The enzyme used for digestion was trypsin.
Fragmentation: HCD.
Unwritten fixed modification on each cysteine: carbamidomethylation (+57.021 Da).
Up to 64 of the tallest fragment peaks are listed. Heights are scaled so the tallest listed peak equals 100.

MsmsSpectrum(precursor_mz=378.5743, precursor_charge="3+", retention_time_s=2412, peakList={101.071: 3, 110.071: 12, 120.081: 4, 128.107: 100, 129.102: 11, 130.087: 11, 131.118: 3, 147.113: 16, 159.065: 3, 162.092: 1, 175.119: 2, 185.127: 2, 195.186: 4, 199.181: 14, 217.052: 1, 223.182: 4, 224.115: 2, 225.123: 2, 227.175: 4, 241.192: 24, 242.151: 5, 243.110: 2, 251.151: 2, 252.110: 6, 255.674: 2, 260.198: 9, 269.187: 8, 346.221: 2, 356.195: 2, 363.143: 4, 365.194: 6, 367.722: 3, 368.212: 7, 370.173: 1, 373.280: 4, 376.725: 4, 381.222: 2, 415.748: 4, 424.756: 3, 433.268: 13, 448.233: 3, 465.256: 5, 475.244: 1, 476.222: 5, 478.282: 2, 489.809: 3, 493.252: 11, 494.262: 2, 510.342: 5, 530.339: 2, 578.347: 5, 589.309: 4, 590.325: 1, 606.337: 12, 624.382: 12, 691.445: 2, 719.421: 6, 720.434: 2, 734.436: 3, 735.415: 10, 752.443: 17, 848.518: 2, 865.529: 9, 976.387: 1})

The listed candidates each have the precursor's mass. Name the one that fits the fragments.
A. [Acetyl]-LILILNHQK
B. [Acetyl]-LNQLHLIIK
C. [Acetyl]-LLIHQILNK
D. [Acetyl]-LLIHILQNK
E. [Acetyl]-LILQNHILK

Choice E ([Acetyl]-LILQNHILK). How many b and y ions match? 7 for A, 5 for B, 7 for C, 7 for D and 12 for E.

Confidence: 99%
Fragment ions: 101.07 -> Q immonium, 110.07 -> H immonium, 128.11 -> a1, 129.10 -> y1-H2O, 130.09 -> y1-NH3, 147.11 -> y1, 199.18 -> IL-CO internal, 224.12 -> NH-CO internal, 227.18 -> IL internal, 241.19 -> a2, 242.15 -> LQ internal, 243.11 -> QN internal, 251.15 -> HI internal, 252.11 -> NH internal, 255.67 -> y4^2, 260.20 -> y2, 269.19 -> b2, 356.20 -> LQN internal, 365.19 -> NHI internal, 368.21 -> y6-NH3^2, 373.28 -> y3, 376.73 -> y6^2, 381.22 -> b6^2, 424.76 -> y7-NH3^2, 433.27 -> y7^2, 478.28 -> NHIL internal, 489.81 -> y8^2, 493.25 -> LQNH internal, 510.34 -> y4, 735.42 -> y6-NH3, 752.44 -> y6, 865.53 -> y7